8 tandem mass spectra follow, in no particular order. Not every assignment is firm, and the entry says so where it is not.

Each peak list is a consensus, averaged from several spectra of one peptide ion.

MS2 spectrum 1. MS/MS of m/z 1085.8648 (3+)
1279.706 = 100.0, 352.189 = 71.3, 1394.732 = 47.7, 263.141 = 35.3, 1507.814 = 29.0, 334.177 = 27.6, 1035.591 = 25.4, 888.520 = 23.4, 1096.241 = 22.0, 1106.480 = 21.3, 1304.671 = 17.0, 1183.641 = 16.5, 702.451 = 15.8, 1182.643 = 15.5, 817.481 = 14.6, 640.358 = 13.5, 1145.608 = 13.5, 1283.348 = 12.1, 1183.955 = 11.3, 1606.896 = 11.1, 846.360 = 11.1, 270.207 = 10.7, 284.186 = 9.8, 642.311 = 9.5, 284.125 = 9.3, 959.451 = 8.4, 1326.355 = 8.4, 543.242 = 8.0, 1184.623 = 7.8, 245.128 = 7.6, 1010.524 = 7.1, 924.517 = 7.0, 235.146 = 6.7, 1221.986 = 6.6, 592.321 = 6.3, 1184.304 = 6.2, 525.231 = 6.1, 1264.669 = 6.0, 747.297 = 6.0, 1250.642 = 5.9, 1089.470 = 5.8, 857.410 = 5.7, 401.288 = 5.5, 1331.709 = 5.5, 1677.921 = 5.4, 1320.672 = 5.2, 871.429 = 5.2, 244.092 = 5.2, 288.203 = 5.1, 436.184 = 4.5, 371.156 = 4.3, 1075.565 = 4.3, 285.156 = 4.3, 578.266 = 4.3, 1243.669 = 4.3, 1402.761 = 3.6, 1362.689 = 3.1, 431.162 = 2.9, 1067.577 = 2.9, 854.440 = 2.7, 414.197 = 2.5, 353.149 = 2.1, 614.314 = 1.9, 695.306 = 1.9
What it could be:
  GINESDMVLM[Oxidation]PDASTAVIDPF[Deamidated]FADSTLIIR, highly likely, 90%
Identified fragments: 284.125 is internal-PDA, 285.156 is b3, 288.203 is y2, 371.156 is internal-PDAS, 401.288 is y3, 414.197 is b4, 431.162 is internal-M[Oxidation]PDA, 543.242 is internal-PDASTA, 592.321 is y10++, 702.451 is y6, 747.297 is b7, 817.481 is y7, 846.360 is b8, 888.520 is y8, 959.451 is b9, 1035.591 is y9, 1075.565 is y20++, 1089.470 is b10-NH3, 1106.480 is b10, 1183.641 is y10, 1320.672 is y24++

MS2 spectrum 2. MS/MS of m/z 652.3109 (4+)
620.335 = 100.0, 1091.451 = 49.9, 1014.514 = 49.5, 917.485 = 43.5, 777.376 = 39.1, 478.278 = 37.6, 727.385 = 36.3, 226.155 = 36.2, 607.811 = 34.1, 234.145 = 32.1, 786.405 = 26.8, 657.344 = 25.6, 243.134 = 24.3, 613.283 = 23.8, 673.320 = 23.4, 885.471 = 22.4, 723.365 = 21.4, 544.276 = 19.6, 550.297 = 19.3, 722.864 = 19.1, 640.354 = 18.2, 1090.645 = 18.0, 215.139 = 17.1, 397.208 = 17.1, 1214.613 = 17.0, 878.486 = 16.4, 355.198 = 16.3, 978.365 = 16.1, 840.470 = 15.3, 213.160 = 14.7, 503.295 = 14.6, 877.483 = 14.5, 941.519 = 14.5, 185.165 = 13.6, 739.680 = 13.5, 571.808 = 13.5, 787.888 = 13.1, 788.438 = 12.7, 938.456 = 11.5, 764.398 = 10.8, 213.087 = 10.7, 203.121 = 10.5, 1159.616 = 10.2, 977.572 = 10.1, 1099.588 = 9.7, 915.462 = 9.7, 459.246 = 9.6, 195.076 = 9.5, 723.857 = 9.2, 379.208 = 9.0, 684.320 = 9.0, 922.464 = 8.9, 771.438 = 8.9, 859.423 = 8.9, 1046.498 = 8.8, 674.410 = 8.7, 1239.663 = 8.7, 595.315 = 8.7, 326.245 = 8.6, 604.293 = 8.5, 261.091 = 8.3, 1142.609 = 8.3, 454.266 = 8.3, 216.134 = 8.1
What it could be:
  [Carboxymethyl]-GLIEEMASAYEDPKEVIEFYSK, almost certain, 99%
Identified fragments: 216.134 is y2-H2O, 234.145 is y2, 355.198 is internal-PKE, 397.208 is y3, 454.266 is internal-PKEV, 544.276 is y4, 571.808 is y9++, 620.335 is y10++, 673.320 is y5, 786.405 is y6, 859.423 is y14++, 885.471 is y7, 938.456 is y16++, 1014.514 is y8, 1142.609 is y9, 1239.663 is y10

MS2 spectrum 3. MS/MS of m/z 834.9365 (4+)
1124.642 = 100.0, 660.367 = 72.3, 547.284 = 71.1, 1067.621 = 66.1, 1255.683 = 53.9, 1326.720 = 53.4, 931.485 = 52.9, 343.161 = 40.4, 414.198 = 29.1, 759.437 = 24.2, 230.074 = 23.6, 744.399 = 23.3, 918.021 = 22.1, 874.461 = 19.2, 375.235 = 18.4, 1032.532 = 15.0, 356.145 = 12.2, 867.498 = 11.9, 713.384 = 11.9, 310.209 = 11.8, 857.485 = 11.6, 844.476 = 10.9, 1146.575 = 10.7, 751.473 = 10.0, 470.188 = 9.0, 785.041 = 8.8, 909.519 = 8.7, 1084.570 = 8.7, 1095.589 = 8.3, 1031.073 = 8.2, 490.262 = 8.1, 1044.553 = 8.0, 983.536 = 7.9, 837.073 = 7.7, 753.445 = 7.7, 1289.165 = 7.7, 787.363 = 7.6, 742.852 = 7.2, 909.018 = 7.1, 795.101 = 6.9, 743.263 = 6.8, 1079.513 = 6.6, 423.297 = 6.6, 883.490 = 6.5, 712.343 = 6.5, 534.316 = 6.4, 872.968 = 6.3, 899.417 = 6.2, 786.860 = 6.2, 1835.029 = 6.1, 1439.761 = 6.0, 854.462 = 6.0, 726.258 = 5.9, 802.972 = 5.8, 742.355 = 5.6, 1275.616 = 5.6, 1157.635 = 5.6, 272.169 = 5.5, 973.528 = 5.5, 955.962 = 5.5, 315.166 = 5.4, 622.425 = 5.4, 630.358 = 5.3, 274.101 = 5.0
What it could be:
  AKPVLLEPIMK[Carboxymethyl]VEVETPEENTGDVIGDLSR, highly likely, 90%
Identified fragments: 274.101 is internal-TGD, 310.209 is internal-PVL, 356.145 is internal-PEE, 375.235 is y3, 423.297 is internal-PVLL, 470.188 is internal-PEEN, 490.262 is y4, 547.284 is y5, 622.425 is b6, 660.367 is y6, 742.355 is y14-H2O++, 742.852 is y14-NH3++, 751.473 is b7, 759.437 is y7, 874.461 is y8, 931.485 is y9, 1032.532 is y10, 1146.575 is y11, 1275.616 is y12

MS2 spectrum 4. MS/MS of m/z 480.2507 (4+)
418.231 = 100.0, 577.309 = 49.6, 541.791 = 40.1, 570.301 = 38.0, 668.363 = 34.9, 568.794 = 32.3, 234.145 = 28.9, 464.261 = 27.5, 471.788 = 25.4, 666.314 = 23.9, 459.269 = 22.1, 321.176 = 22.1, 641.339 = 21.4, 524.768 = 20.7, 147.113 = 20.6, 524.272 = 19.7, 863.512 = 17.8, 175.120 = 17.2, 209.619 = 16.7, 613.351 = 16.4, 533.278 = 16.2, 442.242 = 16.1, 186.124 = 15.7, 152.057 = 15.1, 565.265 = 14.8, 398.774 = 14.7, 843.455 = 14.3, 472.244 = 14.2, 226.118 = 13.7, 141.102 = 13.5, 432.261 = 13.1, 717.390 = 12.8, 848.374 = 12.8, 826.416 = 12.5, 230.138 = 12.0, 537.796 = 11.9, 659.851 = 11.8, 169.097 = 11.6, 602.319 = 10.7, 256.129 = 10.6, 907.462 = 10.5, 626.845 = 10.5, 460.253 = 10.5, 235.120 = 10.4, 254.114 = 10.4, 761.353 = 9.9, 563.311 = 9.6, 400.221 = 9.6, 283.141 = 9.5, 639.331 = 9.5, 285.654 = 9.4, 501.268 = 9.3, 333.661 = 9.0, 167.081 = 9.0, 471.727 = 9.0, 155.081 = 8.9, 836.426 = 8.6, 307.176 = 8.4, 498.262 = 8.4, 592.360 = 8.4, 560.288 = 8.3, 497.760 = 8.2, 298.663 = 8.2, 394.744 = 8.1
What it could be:
  [Carboxymethyl]-IRNGQAANKAAVTM[Oxidation]PSSK, highly likely, 95%
Identified fragments: 147.113 is y1, 209.619 is y4++, 234.145 is y2, 283.141 is y5++, 321.176 is y3, 333.661 is y6++, 400.221 is y4-H2O, 418.231 is y4, 442.242 is b3, 497.760 is b9-NH3++, 498.262 is b9-NH3++ iso1, 501.268 is y5-CH4SO, 533.278 is b15+++, 541.791 is b10++, 565.265 is y5, 568.794 is b11-NH3++, 577.309 is b11++, 602.319 is y6-CH4SO, 626.845 is b12++, 666.314 is y6, 668.363 is b13-H2O++, 836.426 is y8, 843.455 is y9-CH4SO, 907.462 is y9

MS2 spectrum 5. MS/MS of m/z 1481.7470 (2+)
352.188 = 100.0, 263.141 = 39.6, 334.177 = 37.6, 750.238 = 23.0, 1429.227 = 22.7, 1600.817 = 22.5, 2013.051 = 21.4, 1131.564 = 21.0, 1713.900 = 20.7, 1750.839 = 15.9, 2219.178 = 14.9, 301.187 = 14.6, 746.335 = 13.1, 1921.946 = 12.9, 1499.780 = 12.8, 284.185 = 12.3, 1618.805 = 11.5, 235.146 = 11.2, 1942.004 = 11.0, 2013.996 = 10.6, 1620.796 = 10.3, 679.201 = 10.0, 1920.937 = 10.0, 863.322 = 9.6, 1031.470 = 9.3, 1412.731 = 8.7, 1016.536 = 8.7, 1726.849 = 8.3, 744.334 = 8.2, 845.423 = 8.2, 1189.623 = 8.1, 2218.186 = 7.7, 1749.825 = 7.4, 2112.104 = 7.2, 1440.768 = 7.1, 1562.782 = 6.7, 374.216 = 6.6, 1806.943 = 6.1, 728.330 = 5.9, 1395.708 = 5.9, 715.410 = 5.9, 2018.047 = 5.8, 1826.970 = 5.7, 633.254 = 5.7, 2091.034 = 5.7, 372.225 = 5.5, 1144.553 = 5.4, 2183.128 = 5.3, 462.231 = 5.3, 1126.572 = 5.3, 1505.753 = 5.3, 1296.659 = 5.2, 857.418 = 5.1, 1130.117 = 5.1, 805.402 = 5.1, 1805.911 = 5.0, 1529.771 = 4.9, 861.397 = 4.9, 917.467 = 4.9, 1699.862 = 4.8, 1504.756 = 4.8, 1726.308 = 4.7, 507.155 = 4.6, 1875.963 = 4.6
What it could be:
  AVAEGANMPTTIEATELFQ[Deamidated]QAGVLFAPGK, about even, 45%
  AVAEGANMPTTIEATELFQQ[Deamidated]AGVLFAPGK, about even, 45%
Identified fragments for the first candidate: 301.187 is y3, 372.225 is y4, 744.334 is b8, 1296.659 is y25++, 1699.862 is b17, 1806.943 is y17, 2219.178 is y21

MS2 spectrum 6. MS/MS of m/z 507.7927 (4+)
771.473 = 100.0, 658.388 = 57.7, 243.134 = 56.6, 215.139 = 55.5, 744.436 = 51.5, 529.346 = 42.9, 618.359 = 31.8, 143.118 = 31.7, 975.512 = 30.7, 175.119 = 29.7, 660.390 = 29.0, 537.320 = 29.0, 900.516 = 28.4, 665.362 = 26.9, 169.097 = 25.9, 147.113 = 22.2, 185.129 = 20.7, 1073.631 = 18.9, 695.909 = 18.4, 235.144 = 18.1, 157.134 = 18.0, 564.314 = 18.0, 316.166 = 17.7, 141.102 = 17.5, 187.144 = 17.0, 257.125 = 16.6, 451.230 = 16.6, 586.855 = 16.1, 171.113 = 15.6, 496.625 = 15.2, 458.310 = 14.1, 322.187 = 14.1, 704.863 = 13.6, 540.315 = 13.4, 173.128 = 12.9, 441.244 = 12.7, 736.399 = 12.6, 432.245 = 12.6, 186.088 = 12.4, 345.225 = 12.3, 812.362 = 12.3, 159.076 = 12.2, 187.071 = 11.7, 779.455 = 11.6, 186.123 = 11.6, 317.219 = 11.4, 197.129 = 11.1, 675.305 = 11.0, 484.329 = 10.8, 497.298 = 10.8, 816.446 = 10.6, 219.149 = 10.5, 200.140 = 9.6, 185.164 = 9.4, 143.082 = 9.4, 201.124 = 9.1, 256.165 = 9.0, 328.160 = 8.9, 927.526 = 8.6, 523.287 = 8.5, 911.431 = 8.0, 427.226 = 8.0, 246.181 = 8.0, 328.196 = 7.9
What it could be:
  IAAANVPAFVSGKALK[Carboxymethyl]DAVK, highly likely, 90%
Identified fragments: 147.113 is y1, 157.134 is a2, 185.129 is b2, 246.181 is y2, 256.165 is b3, 317.219 is y3, 432.245 is y4, 441.244 is b5, 523.287 is b6-NH3, 540.315 is b6

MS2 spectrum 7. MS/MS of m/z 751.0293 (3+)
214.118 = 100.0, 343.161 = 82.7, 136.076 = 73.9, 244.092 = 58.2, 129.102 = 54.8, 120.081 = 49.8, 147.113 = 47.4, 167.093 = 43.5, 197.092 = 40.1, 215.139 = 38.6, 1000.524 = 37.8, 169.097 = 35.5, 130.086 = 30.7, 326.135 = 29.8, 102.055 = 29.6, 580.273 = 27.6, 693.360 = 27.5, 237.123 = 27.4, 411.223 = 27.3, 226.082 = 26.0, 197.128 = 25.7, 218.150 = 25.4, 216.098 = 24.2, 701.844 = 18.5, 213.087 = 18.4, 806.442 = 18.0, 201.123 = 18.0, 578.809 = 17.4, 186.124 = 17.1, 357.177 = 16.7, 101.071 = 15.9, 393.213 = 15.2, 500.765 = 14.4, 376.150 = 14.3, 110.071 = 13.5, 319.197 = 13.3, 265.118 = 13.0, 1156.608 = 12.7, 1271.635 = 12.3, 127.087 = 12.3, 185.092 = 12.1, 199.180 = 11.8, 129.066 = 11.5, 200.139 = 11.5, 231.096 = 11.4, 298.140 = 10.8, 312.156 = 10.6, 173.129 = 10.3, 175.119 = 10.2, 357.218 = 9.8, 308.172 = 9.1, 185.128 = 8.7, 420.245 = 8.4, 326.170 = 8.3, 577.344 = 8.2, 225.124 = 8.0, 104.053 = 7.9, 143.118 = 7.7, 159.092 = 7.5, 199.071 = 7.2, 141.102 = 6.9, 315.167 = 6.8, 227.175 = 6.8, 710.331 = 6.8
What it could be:
  VNEIETYMDGVH[Carbamidomethyl]LIC[Carbamidomethyl]TTAK, almost certain, 99%
Identified fragments: 102.055 is imm E, 104.053 is imm M, 110.071 is imm H, 129.102 is y1-H2O, 130.086 is y1-NH3, 136.076 is imm Y, 147.113 is y1, 186.124 is a2, 197.092 is b2-NH3, 199.180 is internal-LI-CO, 200.139 is y2-H2O, 201.123 is y2-NH3, 213.087 is internal-ET-H2O, 214.118 is b2, 216.098 is internal-NE-CO, 218.150 is y2, 226.082 is internal-NE-H2O, 227.175 is internal-LI, 231.096 is internal-ET, 237.123 is internal-TY-CO, 244.092 is internal-NE, 265.118 is internal-TY, 308.172 is internal-H[Carbamidomethyl]L, 315.167 is a3, 319.197 is y3, 326.135 is b3-NH3, 343.161 is b3, 357.177 is internal-NEI, 420.245 is y4, 500.765 is y8++, 578.809 is y10++, 580.273 is y5, 693.360 is y6, 701.844 is y12++, 806.442 is y7, 1000.524 is y8, 1156.608 is y10, 1271.635 is y11

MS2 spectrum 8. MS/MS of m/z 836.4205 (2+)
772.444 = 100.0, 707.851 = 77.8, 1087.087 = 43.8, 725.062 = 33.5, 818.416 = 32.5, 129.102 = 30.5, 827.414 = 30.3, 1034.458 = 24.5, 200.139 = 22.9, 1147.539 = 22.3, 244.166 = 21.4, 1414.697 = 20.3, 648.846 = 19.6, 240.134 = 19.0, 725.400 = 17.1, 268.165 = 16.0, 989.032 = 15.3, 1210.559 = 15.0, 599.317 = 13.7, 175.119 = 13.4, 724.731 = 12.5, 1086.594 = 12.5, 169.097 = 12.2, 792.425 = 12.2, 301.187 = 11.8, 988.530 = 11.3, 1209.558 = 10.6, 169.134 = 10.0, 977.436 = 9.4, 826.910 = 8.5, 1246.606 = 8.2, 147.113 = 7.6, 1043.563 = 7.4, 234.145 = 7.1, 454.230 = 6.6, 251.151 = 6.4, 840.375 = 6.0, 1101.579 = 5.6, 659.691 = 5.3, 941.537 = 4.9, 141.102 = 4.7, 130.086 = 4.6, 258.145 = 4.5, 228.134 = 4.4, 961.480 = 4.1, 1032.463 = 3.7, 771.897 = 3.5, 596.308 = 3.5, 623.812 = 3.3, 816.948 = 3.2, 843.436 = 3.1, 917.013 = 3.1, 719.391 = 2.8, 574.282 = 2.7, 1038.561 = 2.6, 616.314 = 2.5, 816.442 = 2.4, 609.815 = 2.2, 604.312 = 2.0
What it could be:
  EKPAVLGHDEAAY[Carbamidomethyl]SK, almost certain, 99%
Identified fragments: 129.102 is y1-H2O, 130.086 is y1-NH3, 147.113 is y1, 234.145 is y2, 240.134 is b2-H2O, 258.145 is b2, 268.165 is internal-PAV, 454.230 is y3, 574.282 is b11++, 596.308 is y5, 609.815 is b12++, 623.812 is y11++, 707.851 is y13++, 771.897 is y14++, 827.414 is precursor-H2O++, 840.375 is y7, 977.436 is y8, 1034.458 is y9, 1246.606 is y11, 1414.697 is y13

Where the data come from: The sample derives from Escherichia coli. Frag. method: HCD.